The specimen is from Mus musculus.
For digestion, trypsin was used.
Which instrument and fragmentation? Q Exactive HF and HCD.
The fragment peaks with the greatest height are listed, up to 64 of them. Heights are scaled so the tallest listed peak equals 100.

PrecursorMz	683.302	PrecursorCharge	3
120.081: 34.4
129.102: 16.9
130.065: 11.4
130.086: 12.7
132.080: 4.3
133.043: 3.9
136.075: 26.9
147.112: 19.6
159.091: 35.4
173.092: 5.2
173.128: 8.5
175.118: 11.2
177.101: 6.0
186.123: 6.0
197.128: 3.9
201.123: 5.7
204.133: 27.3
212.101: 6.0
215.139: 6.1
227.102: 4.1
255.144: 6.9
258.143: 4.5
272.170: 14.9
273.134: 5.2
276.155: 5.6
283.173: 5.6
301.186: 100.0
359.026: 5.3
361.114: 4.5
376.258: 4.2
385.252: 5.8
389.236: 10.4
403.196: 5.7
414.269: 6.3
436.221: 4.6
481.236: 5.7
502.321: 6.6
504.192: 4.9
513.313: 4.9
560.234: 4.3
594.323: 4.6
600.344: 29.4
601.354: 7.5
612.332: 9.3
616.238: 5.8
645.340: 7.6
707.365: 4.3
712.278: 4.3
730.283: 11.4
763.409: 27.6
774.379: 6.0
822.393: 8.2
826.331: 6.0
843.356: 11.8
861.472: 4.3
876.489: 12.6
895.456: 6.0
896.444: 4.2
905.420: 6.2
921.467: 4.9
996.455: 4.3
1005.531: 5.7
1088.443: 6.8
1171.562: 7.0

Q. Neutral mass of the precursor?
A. A neutral mass of 2046.884 Da follows from (m/z − 1.00728) × 3.

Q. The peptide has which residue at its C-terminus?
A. K (lysine).

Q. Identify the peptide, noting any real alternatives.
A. NPDGTMNLMNWEC[Carbamidomethyl]AIPGK
Confidence: secure

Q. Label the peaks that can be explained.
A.
301.186 y3
159.091 imm W
204.133 y2
147.112 y1
129.102 y1-H2O
130.086 y1-NH3
843.356 b8
730.283 b7
645.340 y6
1088.443 b10
414.269 y4
826.331 b8-NH3
186.123 y2-H2O
774.379 y7
212.101 b2
616.238 b6
283.173 y3-H2O
361.114 int. EC[Carbamidomethyl]A
712.278 b7-H2O
133.043 imm C(cam)
Apparently also in the isolation window: LPNSSLPEGFELYSQLPR/3 at m/z 683.02, with y1 175.118, y2 272.170, y3 385.252, y4 513.313, y5 600.344, b6 612.332, y6 763.409, y7 876.489, y8 1005.531, b11 1171.562